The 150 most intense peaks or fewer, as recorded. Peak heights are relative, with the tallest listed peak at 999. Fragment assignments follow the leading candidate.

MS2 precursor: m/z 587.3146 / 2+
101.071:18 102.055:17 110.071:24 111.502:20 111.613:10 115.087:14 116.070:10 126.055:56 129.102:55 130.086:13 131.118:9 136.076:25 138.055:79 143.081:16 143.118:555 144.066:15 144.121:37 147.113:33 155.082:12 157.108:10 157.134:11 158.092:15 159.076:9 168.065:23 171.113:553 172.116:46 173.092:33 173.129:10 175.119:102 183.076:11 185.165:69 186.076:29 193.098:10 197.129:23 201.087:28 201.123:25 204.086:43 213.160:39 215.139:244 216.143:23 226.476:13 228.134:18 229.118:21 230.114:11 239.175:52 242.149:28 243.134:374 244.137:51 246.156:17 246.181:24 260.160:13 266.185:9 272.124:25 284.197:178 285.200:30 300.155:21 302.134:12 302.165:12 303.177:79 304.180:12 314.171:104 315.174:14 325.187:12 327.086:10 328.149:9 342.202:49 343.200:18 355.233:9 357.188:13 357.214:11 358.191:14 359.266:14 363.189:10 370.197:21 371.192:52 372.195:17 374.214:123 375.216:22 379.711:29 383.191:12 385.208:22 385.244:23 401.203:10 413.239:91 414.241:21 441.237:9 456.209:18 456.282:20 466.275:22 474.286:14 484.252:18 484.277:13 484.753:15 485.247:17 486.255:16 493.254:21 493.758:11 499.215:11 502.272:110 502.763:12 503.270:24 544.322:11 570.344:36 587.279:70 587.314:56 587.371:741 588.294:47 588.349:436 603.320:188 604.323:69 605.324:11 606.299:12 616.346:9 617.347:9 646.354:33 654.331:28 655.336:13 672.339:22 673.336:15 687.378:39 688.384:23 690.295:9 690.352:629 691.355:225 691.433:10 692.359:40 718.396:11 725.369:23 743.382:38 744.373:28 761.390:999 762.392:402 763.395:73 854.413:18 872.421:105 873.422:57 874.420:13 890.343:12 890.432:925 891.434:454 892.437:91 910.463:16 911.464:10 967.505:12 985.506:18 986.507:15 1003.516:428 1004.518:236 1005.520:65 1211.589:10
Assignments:
175.119,y1
246.156,y2
303.177,y3
374.214,y4
502.272,y5
603.320,y6
302.165,y6++
690.352,y7
761.390,y8
890.432,y9
1003.516,y10
171.113,b2
284.197,b3
413.239,b4
484.277,b5
157.108,y1-H2O
158.092,y1-NH3
357.188,y4-NH3
485.247,y5-NH3
672.339,y7-H2O
743.382,y8-H2O
872.421,y9-H2O
985.506,y10-H2O
493.254,y10-H2O++
266.185,b3-H2O
910.463,b10-H2O
143.118,a2
385.244,a4
456.282,a5
587.314,prec++
159.076,internal AS
173.092,internal EA-CO
183.076,internal EA-H2O
185.165,internal VI-CO
201.087,internal EA
213.160,internal VI
215.139,internal IE-CO
230.114,internal TQ
243.134,internal IE
314.171,internal IEA
342.202,internal VIE
401.203,internal IEAS
101.071,Imm-Q
102.055,Imm-E
144.121,a2 isotope
172.116,b2 isotope
216.143,internal IE-CO isotope
244.137,internal IE isotope
285.200,b3 isotope
304.180,y3 isotope
315.174,internal IEA isotope
375.216,y4 isotope
414.241,b4 isotope
493.758,y10-H2O++ isotope
604.323,y6 isotope
605.324,y6 2nd isotope
691.355,y7 isotope
692.359,y7 2nd isotope
762.392,y8 isotope
763.395,y8 2nd isotope
873.422,y9-H2O isotope
874.420,y9-H2O 2nd isotope
891.434,y9 isotope
892.437,y9 2nd isotope
911.464,b10-H2O isotope
986.507,y10-H2O isotope
1004.518,y10 isotope
1005.520,y10 2nd isotope
Candidates, best first: {"AVIEASTQAGAR": "near certain, 99%"}
Modifications: none
Calculated monoisotopic mass: 1172.6149 Da
Precursor error: -0.3 ppm
Bonds covered: 10 of 11
Protein: Cell shape-determining protein MreB (mreB, A0A2A2ULJ3)
Protein positions: 115-126
Protein's organism: Streptomyces albidoflavus
Precursor neutral mass: 1172.615 Da
Order not fixed by the main ion series: A1-V2

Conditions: Proteins were digested with trypsin. Peptides were fragmented with HCD and the spectra were recorded on Orbitrap Exploris 480.